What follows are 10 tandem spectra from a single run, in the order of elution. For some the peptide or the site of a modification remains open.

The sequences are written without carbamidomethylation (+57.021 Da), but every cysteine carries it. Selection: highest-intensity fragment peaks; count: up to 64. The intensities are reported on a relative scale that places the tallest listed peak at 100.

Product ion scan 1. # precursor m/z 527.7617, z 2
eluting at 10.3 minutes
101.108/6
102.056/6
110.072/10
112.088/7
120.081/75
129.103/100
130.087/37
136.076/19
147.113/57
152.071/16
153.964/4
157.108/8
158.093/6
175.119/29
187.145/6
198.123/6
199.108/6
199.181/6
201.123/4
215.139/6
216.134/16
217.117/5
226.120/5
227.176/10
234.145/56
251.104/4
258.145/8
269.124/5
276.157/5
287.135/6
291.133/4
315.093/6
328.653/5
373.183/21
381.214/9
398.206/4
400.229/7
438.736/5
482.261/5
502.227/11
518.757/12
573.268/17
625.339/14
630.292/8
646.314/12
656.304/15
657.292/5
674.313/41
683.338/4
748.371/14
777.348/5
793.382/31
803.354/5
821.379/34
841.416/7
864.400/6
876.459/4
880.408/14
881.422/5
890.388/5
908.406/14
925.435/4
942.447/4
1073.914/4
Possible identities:
#1 RTDEATFSK (firm)
Peak labels:
101.108	imm. K
102.056	imm. E
112.088	imm. R-NH3
120.081	imm. F
129.103	y1-H2O+
130.087	y1-NH3+
147.113	y1+
216.134	y2-H2O+
217.117	y2-NH3+
234.145	y2+
287.135	b5++
328.653	b6-H2O++
373.183	b3+
381.214	y3+
482.261	y4+
502.227	b4+
518.757	parent-H2O++
573.268	b5+
646.314	a6+
656.304	b6-H2O+
674.313	b6+
793.382	a7+
821.379	b7+
880.408	y8-H2O+
908.406	b8+

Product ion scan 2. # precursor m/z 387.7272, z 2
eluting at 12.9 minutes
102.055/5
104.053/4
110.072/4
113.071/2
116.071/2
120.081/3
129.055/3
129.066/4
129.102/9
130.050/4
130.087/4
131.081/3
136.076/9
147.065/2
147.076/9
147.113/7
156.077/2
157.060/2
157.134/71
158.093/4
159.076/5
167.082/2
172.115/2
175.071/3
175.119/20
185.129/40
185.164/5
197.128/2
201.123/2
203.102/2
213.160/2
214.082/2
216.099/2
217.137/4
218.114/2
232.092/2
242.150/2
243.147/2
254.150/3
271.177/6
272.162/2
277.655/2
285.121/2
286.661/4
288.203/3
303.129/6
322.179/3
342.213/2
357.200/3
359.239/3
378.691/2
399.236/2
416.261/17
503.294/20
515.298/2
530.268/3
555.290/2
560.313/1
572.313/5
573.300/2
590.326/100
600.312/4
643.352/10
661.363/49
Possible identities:
#1 LASSGALR (firm)
Peak labels:
129.066	int. GA
131.081	int. AS-CO
147.076	int. SS-CO
157.060	int. SS-H2O
157.134	a2+
158.093	y1-NH3+
159.076	int. AS
175.071	int. SS
175.119	y1+
185.129	b2+
214.082	int. SSG-H2O
216.099	int. SGA
232.092	int. SSG
242.150	int. GAL
243.147	y5-H2O++
254.150	b3-H2O+
271.177	y2-NH3+
272.162	b3+
286.661	y6-H2O++
288.203	y2+
303.129	int. ASSG
322.179	y7-H2O++
342.213	y3-NH3+
359.239	y3+
399.236	y4-NH3+
416.261	y4+
503.294	y5+
572.313	y6-H2O+
573.300	y6-NH3+
590.326	y6+
643.352	y7-H2O+
661.363	y7+

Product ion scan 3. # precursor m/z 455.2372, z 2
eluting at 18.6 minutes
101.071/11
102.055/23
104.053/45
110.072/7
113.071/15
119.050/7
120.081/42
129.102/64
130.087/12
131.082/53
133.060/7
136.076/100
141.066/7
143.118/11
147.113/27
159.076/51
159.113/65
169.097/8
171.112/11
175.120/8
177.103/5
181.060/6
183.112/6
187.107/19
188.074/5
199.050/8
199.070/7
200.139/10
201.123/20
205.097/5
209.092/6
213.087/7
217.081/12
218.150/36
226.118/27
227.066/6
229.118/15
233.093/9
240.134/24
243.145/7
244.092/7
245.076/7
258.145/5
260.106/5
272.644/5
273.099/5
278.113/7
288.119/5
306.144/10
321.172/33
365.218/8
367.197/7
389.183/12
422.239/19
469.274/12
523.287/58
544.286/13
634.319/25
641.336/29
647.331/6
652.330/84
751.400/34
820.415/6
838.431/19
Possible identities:
#1 ASVETGFAK (firm)
Peak labels:
102.055	imm. E
120.081	imm. F
129.102	y1-H2O+
130.087	y1-NH3+
131.082	a2+
141.066	b2-H2O+
147.113	y1+
159.076	b2+
159.113	int. SV-CO
169.097	int. SV-H2O
177.103	int. GF-CO
187.107	int. SV
200.139	y2-H2O+
201.123	y2-NH3+
205.097	int. GF
218.150	y2+
229.118	int. VE
240.134	b3-H2O+
258.145	b3+
288.119	int. ETG
306.144	int. TGF
365.218	y3+
367.197	y7-H2O++
422.239	y4+
523.287	y5+
634.319	y6-H2O+
652.330	y6+
751.400	y7+
820.415	y8-H2O+
838.431	y8+

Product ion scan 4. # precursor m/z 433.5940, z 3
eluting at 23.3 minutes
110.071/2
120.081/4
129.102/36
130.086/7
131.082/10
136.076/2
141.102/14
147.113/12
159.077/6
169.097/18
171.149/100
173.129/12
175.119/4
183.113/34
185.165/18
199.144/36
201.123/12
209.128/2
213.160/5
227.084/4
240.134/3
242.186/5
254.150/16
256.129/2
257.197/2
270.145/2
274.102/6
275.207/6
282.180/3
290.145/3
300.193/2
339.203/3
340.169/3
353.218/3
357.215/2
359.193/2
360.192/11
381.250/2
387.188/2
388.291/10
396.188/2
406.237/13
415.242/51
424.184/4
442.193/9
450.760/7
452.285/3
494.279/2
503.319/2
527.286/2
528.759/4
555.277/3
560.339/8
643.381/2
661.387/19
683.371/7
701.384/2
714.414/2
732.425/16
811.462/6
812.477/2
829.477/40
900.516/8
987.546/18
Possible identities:
#1 VVLSAAATAAPSLK (good)
Peak labels:
129.102	y1-H2O+
130.086	y1-NH3+
131.082	int. SA-CO
141.102	int. AP-CO
147.113	y1+
159.077	int. SA
169.097	int. AP
171.149	a2+
173.129	int. LS-CO
183.113	int. LS-H2O
185.165	int. VL-CO
199.144	b2+
201.123	int. LS
213.160	int. VL
240.134	int. AAP
242.186	y2-H2O+
256.129	int. APS
282.180	int. VLS-H2O
300.193	int. VLS
381.250	b4-H2O+
406.237	y9-H2O++
415.242	y9++
450.760	y10++
452.285	b5-H2O+
494.279	y11++
811.462	y9-H2O+
829.477	y9+
900.516	y10+
987.546	y11+

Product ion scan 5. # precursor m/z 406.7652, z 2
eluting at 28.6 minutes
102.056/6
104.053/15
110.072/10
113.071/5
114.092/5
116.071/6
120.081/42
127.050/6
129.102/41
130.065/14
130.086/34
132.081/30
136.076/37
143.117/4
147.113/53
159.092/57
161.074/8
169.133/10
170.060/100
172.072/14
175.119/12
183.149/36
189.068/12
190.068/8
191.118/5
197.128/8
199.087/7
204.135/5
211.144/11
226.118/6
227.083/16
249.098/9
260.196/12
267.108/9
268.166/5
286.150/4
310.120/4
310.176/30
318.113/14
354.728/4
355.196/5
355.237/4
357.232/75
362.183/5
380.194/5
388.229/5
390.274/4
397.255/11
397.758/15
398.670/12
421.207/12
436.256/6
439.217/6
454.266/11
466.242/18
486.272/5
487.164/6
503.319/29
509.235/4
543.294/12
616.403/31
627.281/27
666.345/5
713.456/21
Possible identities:
#1 VPLGSVIK (good)
Peak labels:
129.102	y1-H2O+
130.086	y1-NH3+
147.113	y1+
169.133	a2+
197.128	b2+
260.196	y2+
268.166	int. PLG
355.196	int. PLGS
357.232	y7++
397.758	parent-H2O++
436.256	b5-H2O+
454.266	b5+
503.319	y5+
616.403	y6+
713.456	y7+

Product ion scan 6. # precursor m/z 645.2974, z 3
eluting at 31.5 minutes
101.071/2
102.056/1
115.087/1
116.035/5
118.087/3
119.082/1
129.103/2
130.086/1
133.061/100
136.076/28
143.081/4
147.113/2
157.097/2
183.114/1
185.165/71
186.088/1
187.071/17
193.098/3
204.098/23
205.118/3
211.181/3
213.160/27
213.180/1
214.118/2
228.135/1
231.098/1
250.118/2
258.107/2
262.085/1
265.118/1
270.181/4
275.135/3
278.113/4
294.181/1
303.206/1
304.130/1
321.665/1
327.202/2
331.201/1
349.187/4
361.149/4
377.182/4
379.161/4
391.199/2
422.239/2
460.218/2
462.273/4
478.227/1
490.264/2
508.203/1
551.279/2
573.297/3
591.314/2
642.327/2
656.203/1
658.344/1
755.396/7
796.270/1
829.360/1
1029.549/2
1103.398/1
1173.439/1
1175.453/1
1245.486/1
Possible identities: no confident match

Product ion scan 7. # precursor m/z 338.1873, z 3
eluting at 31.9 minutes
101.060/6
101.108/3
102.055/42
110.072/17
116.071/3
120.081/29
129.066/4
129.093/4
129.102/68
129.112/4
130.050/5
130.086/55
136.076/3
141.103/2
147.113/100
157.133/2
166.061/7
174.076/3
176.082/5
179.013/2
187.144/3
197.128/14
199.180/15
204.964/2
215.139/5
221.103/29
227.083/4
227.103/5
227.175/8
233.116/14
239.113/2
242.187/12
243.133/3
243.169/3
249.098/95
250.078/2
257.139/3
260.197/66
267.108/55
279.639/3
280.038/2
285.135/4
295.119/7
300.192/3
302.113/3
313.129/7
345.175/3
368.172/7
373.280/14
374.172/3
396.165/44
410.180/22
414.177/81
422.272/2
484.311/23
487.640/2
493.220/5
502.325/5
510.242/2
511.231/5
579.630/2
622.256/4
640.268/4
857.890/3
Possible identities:
#1 EHFPEILK (firm)
Peak labels:
101.108	imm. K
102.055	a1+
110.072	imm. H
120.081	imm. F
129.102	y1-H2O+
130.086	y1-NH3+
147.113	y1+
187.144	y3++
199.180	int. IL-CO
215.139	int. EI-CO
227.103	int. PE
227.175	int. IL
239.113	a2+
242.187	y2-H2O+
243.133	int. EI
243.169	y2-NH3+
249.098	b2-H2O+
257.139	int. HF-CO
260.197	y2+
267.108	b2+
285.135	int. HF
300.192	y5++
368.172	b6-H2O++
373.280	y3+
374.172	int. FPE
396.165	b3-H2O+
414.177	b3+
484.311	y4-H2O+
493.220	b4-H2O+
502.325	y4+
511.231	b4+
622.256	b5-H2O+
640.268	b5+

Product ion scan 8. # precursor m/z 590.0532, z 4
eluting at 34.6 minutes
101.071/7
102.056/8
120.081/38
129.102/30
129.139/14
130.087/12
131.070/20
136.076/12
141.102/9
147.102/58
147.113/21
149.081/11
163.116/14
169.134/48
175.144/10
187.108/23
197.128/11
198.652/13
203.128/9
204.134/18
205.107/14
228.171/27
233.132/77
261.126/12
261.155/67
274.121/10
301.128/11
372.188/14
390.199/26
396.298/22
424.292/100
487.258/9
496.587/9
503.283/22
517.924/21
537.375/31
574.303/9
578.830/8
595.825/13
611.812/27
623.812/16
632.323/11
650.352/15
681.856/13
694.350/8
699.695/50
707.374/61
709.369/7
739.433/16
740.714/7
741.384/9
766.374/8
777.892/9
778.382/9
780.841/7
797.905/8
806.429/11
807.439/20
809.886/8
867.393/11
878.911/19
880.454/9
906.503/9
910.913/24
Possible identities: unassigned

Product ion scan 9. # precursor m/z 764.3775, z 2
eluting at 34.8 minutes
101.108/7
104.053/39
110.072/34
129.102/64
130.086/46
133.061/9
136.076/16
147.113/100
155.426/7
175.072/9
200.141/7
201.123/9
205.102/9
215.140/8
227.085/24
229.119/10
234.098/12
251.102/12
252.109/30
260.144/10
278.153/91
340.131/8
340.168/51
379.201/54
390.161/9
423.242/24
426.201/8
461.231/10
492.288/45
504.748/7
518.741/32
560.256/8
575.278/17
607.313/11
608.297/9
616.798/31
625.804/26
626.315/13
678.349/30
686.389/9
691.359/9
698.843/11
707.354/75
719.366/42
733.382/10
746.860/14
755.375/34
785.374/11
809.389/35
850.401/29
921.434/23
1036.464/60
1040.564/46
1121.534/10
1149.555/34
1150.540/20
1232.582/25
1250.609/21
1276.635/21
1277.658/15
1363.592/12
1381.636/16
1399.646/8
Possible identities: not identified

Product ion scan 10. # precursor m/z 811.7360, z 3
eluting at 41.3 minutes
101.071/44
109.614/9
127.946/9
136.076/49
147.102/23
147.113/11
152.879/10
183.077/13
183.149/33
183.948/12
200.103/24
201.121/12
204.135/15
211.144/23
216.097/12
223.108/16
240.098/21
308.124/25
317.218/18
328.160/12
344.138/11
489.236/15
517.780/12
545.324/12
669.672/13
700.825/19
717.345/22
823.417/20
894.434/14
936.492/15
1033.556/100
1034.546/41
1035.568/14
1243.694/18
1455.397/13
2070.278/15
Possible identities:
#1 AQQIHSQTSQQYPLYDLDLGK (firm)
Peak labels:
101.071	imm. Q
136.076	imm. Y
147.113	y1+
183.077	b2-NH3+
183.149	int. PL-CO
200.103	b2+
204.135	y2+
211.144	int. PL
216.097	int. SQ
317.218	y3+
328.160	b3+
489.236	int. PLYD
545.324	y5+
700.825	b12++
717.345	int. PLYDLD
823.417	y7+
894.434	b8+
936.492	y8+
1033.556	y9+

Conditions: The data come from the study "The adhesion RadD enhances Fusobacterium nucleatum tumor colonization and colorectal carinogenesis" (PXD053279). Sample origin: Homo sapiens. The study asks which human colorectal cancer cell surface receptor binds the Fusobacterium nucleatum adhesin RadD. Biotinylated membrane proteins from wild type or radD-deleted F. nucleatum were immobilised on streptavidin resin as bait and incubated with HCT116 cell membrane proteins. The bound proteins were then identified by mass spectrometry. Surface biotinylated F. nucleatum membrane proteins were bound to streptavidin agarose and incubated with HCT116 membrane proteins. Eluates were reduced, alkylated and trypsin digested, then analysed on a Q Exactive HF. Sample details: strain: HCT116 (prey membrane proteins); material: streptavidin pull-down eluate; genotype: radD deletion F. nucleatum bait; treatment: bait: biotinylated F. nucleatum membrane proteins. The protein sample was treated with trypsin for digestion. Measured on Q Exactive HF (HCD).